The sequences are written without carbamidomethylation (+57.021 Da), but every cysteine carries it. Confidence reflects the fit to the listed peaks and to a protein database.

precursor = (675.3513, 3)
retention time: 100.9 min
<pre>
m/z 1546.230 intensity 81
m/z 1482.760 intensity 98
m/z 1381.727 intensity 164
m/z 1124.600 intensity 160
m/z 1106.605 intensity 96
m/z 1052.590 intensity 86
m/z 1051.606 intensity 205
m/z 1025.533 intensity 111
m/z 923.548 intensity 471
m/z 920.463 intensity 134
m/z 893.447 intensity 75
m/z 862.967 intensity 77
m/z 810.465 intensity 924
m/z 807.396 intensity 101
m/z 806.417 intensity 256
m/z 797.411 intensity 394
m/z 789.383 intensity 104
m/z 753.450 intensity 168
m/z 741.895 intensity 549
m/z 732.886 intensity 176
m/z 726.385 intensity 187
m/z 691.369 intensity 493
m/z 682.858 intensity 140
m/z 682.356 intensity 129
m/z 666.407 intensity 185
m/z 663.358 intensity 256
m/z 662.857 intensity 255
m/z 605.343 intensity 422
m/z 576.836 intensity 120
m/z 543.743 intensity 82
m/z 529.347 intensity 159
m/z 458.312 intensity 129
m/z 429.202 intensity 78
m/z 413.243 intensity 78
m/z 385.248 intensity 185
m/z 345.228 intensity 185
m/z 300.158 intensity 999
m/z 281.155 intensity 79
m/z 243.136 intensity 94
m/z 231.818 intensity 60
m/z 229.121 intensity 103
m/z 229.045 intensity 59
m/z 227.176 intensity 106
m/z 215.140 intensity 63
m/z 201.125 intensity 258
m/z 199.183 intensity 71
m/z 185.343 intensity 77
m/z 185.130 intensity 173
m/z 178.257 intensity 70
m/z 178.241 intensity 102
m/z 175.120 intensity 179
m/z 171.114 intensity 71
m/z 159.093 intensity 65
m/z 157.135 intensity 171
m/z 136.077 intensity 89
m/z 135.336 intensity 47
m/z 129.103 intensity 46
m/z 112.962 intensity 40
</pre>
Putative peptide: LADIETGN[+0.9840]GTQLGSHALAVR
Confidence: 99%
Mods: deamidation on N8
Monoisotopic mass: 2023.0334 Da
Cleavages seen: 17 of 19
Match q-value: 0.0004
Taxon: Caenorhabditis elegans
Measured neutral mass: 2023.032 Da
Fragment assignments:
175.120,y1
345.228,y3
458.312,y4
529.347,y5
666.407,y6
753.450,y7
810.465,y8
923.548,y9
1051.606,y10
576.836,y11 2+
605.343,y12 2+
662.857,y13 2+
1381.727,y14
691.369,y14 2+
741.895,y15 2+
806.417,y16 2+
862.967,y17 2+
920.463,y18 2+
185.130,b2
300.158,b3
413.243,b4
682.356,y14-H2O 2+
682.858,y14-NH3 2+
732.886,y15-H2O 2+
797.411,y16-H2O 2+
157.135,a2
385.248,a4
171.114,LG internal
201.125,DI-CO internal
215.140,IE-CO internal
229.121,DI internal
243.136,IE internal
429.202,ADIE internal
663.358,y13 2+ isotope

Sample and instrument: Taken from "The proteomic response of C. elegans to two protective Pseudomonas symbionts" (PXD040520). The sample was sourced from Caenorhabditis elegans. Sample details: material: whole body; genotype: wild type; treatment: Escherichia coli OP50 (control); time: 12 h post L4 (young adult); medium: peptone-free medium plates. Peptides were generated by digestion with trypsin. Instrument: Orbitrap Fusion Lumos, HCD.